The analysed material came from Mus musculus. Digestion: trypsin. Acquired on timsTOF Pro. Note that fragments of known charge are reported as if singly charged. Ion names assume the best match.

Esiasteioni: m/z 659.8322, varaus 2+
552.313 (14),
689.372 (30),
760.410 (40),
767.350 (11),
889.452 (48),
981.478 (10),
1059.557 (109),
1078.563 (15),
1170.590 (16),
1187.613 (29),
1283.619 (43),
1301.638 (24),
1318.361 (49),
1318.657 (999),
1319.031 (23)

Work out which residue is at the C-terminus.
Arginine [R].

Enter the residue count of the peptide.
It contains 10 residues.

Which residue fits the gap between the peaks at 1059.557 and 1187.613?
With a residue mass of 128.059, glutamine (Q) matches the gap of 128.056.

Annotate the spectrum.
552.313 → y3
689.372 → y4
760.410 → y5
889.452 → y6
1059.557 → y8
1187.613 → y9
767.350 → b7
981.478 → b8
1170.590 → y9-17
1318.657 → parent

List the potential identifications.
MQGLEAHK[hydroxyisobutyryl]YR
Estimated confidence: good, 90%
Other candidates: nothing close

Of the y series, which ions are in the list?
y3, y4, y5, y6, y8 and y9.

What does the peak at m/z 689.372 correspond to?
m/z 689.372 is assigned as y4, that is, the last 4 residues (HKYR), charge 1+.